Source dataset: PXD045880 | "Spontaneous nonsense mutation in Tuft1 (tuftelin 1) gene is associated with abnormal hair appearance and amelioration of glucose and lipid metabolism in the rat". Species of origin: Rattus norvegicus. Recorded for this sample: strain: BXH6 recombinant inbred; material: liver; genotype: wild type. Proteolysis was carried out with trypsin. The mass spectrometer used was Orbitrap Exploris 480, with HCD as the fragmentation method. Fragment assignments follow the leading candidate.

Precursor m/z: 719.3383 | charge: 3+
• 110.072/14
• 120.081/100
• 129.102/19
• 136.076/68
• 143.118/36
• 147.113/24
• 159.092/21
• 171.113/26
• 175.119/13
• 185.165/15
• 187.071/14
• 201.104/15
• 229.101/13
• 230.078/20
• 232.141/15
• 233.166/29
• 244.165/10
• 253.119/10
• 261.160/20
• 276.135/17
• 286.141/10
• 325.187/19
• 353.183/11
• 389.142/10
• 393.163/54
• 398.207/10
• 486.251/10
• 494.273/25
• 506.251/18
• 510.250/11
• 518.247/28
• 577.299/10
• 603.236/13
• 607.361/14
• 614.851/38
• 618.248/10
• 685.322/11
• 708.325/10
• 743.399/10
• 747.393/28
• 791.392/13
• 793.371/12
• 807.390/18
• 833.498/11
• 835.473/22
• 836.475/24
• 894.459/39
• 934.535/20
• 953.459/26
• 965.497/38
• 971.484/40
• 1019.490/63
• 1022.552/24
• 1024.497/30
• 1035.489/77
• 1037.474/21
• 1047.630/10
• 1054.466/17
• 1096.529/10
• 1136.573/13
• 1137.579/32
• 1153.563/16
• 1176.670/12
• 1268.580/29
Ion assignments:
- 147.11: y1 +K
- 506.25: y5
- 577.30: y6 +A
- 793.37: y8 +SE
- 1054.47: y11 +SSS
- 389.14: b3 +[Gln->pyro-Glu]-QNY
- 603.24: b5 +VD
- 129.10: y1-H2O
- 136.08: immonium Y
Best candidate: [Gln->pyro-Glu]-QNYVDLVSSLSSSSEASSQGK
Estimated confidence: 90%
Modified residues: cyclisation to pyroglutamate on the N-terminus; Error: +0.6 ppm; Precursor neutral mass: 2154.993 Da; Residues whose order the peaks leave open: Q1-Y3, V4-D5, L6-L10, S14-E15, S17-G20
Likely co-fragmented peptide: VADGMAFGALLPC[Methylthio]K [z=2] - b2 171.11, b3 286.14, y3 393.16, y7 747.39, y8 894.46, y9 965.50, y10 1096.53, y11 1153.56, y12 1268.58